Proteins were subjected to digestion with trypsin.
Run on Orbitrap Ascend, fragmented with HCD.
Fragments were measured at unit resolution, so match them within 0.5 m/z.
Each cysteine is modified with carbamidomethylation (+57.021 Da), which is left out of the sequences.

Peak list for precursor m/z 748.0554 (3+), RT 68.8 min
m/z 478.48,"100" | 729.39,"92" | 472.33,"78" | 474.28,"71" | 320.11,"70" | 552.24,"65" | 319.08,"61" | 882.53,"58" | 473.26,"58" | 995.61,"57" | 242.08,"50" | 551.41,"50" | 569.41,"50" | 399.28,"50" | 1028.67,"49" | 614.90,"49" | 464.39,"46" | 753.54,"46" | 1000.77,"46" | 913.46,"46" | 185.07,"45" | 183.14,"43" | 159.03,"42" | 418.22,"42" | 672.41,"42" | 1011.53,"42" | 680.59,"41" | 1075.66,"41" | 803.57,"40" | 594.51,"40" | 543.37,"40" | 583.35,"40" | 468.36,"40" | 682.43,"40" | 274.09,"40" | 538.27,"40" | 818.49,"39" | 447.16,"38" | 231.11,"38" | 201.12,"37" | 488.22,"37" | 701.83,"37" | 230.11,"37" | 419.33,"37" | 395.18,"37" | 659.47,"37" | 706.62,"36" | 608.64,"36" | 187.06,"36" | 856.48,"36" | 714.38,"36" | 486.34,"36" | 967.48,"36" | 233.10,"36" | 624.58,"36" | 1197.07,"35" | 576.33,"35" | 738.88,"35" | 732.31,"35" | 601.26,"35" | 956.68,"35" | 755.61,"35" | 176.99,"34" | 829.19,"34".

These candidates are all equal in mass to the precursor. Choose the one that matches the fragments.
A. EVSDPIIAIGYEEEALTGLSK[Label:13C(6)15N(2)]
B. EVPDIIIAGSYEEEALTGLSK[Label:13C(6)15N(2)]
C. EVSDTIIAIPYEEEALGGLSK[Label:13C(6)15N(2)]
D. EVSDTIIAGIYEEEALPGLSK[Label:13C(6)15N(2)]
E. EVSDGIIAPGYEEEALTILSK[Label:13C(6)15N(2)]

E: EVSDGIIAPGYEEEALTILSK[Label:13C(6)15N(2)]. Tally of matched b and y ions: 4 for A, 5 for B, 2 for C, 2 for D and 12 for E.

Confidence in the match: 99%
Peak annotations: 242.08 = y2, 468.36 = y4, 569.41 = y5, 682.43 = y6, 753.54 = y7, 1011.53 = y9, 729.39 = y13++, 488.22 = b5, 601.26 = b6, 714.38 = b7, 201.12 = a2, 882.53 = y8 or b9